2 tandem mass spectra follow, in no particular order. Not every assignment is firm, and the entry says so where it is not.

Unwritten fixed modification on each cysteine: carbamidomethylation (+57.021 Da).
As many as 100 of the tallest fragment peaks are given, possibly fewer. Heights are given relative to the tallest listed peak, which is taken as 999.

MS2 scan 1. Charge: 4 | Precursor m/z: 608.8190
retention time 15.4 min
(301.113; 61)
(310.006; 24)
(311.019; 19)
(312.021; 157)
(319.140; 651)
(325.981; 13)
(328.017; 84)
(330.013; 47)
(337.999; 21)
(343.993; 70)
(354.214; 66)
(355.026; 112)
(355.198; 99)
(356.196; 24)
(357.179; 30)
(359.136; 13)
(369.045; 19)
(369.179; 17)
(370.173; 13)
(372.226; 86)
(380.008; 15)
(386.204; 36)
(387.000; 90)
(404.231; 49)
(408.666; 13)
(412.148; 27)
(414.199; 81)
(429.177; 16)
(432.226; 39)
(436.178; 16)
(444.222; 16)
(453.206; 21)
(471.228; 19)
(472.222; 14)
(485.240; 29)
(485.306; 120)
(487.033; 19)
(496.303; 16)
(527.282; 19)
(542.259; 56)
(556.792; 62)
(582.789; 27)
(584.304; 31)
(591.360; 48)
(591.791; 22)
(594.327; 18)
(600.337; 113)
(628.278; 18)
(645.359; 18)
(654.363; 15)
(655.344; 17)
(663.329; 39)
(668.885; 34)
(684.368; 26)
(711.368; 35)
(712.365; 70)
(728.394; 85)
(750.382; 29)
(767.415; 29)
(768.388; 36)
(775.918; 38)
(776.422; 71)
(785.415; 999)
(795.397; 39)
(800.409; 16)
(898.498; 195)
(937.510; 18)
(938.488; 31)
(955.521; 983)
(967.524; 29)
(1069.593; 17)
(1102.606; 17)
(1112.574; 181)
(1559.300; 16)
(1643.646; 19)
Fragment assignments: nothing assigned
Proposed peptides: no reliable match
Neutral mass: 2431.247 Da

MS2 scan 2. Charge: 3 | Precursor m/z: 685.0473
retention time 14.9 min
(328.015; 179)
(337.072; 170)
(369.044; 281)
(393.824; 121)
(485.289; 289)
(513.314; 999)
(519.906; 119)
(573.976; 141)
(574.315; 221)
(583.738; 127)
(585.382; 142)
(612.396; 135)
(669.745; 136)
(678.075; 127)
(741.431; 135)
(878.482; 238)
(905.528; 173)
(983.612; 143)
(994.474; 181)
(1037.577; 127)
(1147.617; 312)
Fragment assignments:
y4 513.314
y10 1147.617
y7 878.482
y10(2+) 574.315
b8 905.528
y6 741.431
Proposed peptides:
* HQKVVEIAPATHLDPQLR selected as M+1: uncertain
Neutral mass: 2052.120 Da (M+1 peak)

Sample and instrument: The sample was prepared from Mus musculus. Soluble chromatin was affinity-purified on streptavidin beads via biotinylated dCas9, digested with trypsin on the beads, and cleaned on C-tips. Peptides were analysed by LC-MS/MS on a Q Exactive. Recorded for this sample: strain: EB5 mouse embryonic stem cells expressing biotinylated dCas9; material: soluble chromatin; treatment: control guide RNA targeting Gal4 binding sequence (gRNA4); extract: streptavidin affinity purification, on-bead trypsin digestion. Proteins were cut into peptides with trypsin. The fragmentation method was HCD, and the measurements were made on Q Exactive.